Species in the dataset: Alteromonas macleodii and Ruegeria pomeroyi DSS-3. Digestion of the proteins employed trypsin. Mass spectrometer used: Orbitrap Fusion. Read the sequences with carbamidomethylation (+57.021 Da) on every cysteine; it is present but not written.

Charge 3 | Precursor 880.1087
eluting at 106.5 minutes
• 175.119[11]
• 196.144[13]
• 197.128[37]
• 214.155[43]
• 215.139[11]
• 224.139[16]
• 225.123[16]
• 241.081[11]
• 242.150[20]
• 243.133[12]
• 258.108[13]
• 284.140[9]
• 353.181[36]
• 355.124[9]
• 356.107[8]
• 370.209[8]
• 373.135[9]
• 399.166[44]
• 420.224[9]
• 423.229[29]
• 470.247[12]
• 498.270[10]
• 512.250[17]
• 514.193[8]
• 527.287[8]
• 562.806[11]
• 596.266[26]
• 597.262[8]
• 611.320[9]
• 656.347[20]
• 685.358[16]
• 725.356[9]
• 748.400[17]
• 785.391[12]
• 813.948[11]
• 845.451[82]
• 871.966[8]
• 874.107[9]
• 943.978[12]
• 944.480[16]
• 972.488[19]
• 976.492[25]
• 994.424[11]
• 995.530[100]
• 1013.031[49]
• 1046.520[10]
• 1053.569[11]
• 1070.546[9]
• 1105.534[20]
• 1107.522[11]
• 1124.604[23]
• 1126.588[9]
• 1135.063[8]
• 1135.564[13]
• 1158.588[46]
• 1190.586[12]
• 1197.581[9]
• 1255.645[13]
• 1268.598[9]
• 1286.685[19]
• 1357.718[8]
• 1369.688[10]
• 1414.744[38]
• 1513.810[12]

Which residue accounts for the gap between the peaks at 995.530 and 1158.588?
Delta = 163.058; match: tyrosine (Y) (residue mass 163.063).

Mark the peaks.
175.12 is y1 +R, 470.25 is y4 +HTG, 656.35 is y6 +SV, 785.39 is y7 +E, 995.53 is y9 +PL, 498.27 is y9^2+, 1158.59 is y10 +Y, 1286.69 is y11 +K, 1357.72 is y12 +A, 1414.74 is y13 +G, 1513.81 is y14 +V, 813.95 is y15^2+ +L, 1013.03 is y18^2+ +PWD, 1070.55 is y19^2+ +D, 1135.06 is y20^2+ +E, 1255.65 is y22^2+ +LQ, 242.15 is b2 +QL, 370.21 is b3 +Q, 748.40 is y14-H2O^2+, 1190.59 is y21-NH3^2+, 224.14 is b2-H2O, 225.12 is b2-NH3, 353.18 is b3-NH3, 596.27 is b5-H2O, 994.42 is b8-H2O, 214.16 is a2, 874.11 is precursor-H2O^3+, 215.14 is internal-LE-CO, 243.13 is internal-LE, 258.11 is internal-QE, 284.14 is internal-PW, 355.12 is internal-QED-H2O, 373.14 is internal-QED, 399.17 is internal-DPW, 420.22 is internal-GAKY, 512.25 is internal-PWDL, 514.19 is internal-DPWD, 611.32 is internal-PWDLV, 1135.56 is y20^2+ isotope

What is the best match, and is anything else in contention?
QLQEDPWDLVGAKYPLESVHTGR (confidence 90%)
Probably co-isolated: SAEQLRPSLAAMNYEMPPELYAR [z=3] - 685.36 is b6, 845.45 is y7, 976.49 is y8, 1053.57 is b10, 1105.53 is y9, 1124.60 is b11, 1268.60 is y10, 1369.69 is b13